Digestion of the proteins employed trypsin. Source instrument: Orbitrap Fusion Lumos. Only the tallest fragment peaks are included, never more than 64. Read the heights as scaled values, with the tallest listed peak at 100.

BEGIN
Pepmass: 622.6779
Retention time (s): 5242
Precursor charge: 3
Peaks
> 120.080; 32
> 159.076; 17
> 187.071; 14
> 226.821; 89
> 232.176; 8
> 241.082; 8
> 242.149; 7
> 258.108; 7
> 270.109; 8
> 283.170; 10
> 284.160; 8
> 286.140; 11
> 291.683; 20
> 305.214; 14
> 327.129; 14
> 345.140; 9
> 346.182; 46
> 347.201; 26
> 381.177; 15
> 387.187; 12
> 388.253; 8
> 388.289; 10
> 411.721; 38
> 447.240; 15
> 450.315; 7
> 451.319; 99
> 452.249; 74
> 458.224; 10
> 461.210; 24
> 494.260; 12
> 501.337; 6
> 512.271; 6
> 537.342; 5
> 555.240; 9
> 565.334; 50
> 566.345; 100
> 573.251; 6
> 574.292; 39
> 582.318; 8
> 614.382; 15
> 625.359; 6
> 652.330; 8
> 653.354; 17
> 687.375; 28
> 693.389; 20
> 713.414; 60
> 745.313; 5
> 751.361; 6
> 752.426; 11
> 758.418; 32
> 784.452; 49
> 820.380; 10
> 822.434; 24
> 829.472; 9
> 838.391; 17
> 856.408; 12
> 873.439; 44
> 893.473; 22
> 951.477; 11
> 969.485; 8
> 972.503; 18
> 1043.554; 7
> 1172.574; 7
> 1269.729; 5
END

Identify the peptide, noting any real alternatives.
DATGIDPVSLIAFDK[TMTpro]
Assignment confidence: very strong

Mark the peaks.
- 451.319: y1
- 566.345: y2
- 713.414: y3
- 784.452: y4
- 187.071: b2
- 345.140: b4
- 458.224: b5
- 573.251: b6
- 856.408: b9
- 969.485: b10
- 270.109: b3-H2O
- 327.129: b4-H2O
- 555.240: b6-H2O
- 751.361: b8-H2O
- 838.391: b9-H2O
- 951.477: b10-H2O
- 159.076: a2
- 284.160: int PVS
- 286.140: int GID
- 387.187: int TGID
- 120.080: imm F
- 305.214: tag ion

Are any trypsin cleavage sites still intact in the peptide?
No missed sites.

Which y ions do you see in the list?
y1, y2, y3 and y4.

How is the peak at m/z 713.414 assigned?
The annotation at m/z 713.414 is y3, which stands for the last 3 residues (FDK), charge 1+.

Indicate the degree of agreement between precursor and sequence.
Error in ppm: +0.6 (calculated m/z 622.6775).